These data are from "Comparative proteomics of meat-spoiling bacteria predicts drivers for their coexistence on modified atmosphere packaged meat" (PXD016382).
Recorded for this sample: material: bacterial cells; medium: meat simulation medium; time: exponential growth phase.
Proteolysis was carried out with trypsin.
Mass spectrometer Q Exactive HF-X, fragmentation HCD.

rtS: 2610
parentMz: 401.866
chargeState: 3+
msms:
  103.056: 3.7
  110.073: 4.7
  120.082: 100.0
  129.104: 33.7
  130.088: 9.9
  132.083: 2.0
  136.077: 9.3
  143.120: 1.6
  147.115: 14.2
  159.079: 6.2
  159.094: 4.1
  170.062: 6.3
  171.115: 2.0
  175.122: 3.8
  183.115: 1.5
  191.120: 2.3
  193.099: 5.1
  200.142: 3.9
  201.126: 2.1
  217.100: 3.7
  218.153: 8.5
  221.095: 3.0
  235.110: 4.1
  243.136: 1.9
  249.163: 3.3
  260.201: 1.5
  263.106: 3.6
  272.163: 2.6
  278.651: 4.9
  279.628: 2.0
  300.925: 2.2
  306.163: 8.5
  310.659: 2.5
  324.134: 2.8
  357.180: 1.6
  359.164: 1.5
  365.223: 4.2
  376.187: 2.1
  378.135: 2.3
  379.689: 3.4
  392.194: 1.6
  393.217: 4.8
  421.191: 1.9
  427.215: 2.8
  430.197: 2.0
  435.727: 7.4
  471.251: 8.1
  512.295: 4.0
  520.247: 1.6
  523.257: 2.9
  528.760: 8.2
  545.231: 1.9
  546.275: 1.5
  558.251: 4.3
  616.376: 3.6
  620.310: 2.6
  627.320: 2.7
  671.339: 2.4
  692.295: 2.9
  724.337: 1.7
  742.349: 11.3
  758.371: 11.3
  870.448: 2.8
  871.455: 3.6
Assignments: 120.082 [imm F]; 129.104 [y1-H2O]; 130.088 [y1-NH3]; 147.115 [y1]; 183.115 [y3^2]; 200.142 [y2-H2O]; 201.126 [y2-NH3]; 218.153 [y2]; 235.110 [a2]; 263.106 [b2]; 359.164 [internal KDD]; 365.223 [y3]; 378.135 [internal DDF]; 427.215 [y7-NH3^2]; 430.197 [internal DAKD]; 435.727 [y7^2]; 512.295 [y4]; 520.247 [y9-NH3^2]; 528.760 [y9^2]; 627.320 [y5]; 692.295 [b6]; 724.337 [y6-H2O]; 742.349 [y6]; 870.448 [y7]
Match: FDAKDDFFAK
Match confidence: 99%
Modified residues: none; Chemical formula: C57H78N12O17; Monoisotopic mass: 1202.5608 Da; Share of listed intensity explained: 62%; Bonds covered: 9 of 9
Further peaks fit a co-eluting peptide: LGYISIHDMR (3+, m/z 402.22): 171.115 [b2]; 175.122 [y1]; 306.163 [y2]; 421.191 [y3]; 558.251 [y4]; 671.339 [y5]; 758.371 [y6]; 871.455 [y7]